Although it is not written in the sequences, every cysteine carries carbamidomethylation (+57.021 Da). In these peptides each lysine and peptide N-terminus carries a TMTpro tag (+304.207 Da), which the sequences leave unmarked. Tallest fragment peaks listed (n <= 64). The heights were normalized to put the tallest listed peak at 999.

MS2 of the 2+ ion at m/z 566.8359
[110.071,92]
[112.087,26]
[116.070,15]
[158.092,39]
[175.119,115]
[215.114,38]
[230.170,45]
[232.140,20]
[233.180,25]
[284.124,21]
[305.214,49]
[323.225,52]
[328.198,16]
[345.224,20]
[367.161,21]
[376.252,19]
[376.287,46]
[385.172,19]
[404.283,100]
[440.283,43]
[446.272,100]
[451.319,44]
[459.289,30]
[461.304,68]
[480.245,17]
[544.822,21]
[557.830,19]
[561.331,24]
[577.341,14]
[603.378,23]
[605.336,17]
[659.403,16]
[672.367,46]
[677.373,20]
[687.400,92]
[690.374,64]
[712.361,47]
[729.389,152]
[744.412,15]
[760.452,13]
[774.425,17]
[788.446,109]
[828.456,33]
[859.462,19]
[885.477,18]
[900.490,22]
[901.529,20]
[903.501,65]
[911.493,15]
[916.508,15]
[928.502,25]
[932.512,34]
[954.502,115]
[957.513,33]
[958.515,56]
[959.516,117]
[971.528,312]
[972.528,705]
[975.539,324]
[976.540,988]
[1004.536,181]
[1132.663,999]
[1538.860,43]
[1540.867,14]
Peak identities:
  175.119 y1
  232.140 y2
  345.224 y3
  446.272 y4
  672.367 y6
  729.389 y7
  404.283 b1
  461.304 b2
  687.400 b4
  788.446 b5
  901.529 b6
  158.092 y1-NH3
  215.114 y2-NH3
  328.198 y3-NH3
  712.361 y7-NH3
  376.287 a1
  659.403 a4
  760.452 a5
  557.830 p-H2O^2
  1132.663 p
  112.087 Imm-R-NH3
  305.214 intact tag
Best match: VGPETLGR (very strong)
Calculated mass: 1131.6573 Da; Explained intensity: 36%; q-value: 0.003; Precursor neutral mass: 1131.657 Da; Termini: one end was not made by the enzyme; Residues the ladder does not order: P3-E4

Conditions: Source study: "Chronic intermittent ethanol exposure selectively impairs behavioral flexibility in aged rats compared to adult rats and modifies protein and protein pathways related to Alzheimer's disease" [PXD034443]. The sample material stems from Rattus norvegicus. Sample details: material: hippocampus; time: aged (70 weeks old at start); tmt mix: ethanol gavage and water gavage rats; fraction: 23. Peptides were produced with trypsin as the protease. Data were collected on Q Exactive HF.